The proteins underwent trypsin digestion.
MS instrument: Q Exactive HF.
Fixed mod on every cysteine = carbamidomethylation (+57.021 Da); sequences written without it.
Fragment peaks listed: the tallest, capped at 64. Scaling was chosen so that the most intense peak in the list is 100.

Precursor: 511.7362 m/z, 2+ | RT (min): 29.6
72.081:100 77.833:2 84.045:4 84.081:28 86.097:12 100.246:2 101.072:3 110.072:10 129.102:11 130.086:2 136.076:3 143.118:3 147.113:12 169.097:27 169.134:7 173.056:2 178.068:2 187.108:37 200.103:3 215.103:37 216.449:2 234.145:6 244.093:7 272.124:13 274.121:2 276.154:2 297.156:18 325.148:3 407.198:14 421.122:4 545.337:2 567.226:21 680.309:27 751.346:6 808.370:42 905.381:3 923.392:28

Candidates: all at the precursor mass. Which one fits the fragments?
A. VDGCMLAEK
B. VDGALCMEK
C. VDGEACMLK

Answer: B
Matches (b and y ions) = 7 for A, 10 for B and 6 for C.

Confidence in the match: 99%
Annotation: 72.081 (Imm-V), 84.045 (Imm-E-H2O), 84.081 (Imm-K-NH3), 86.097 (Imm-L/I), 129.102 (y1-H2O+), 130.086 (y1-NH3+), 147.113 (y1+), 173.056 (int DG), 187.108 (a2+), 215.103 (b2+), 244.093 (int DGA), 272.124 (b3+), 274.121 (int LC), 276.154 (y2+), 325.148 (b4-H2O+), 407.198 (y3+), 421.122 (int CME), 567.226 (y4+), 680.309 (y5+), 751.346 (y6+), 808.370 (y7+), 905.381 (y8-H2O+), 923.392 (y8+)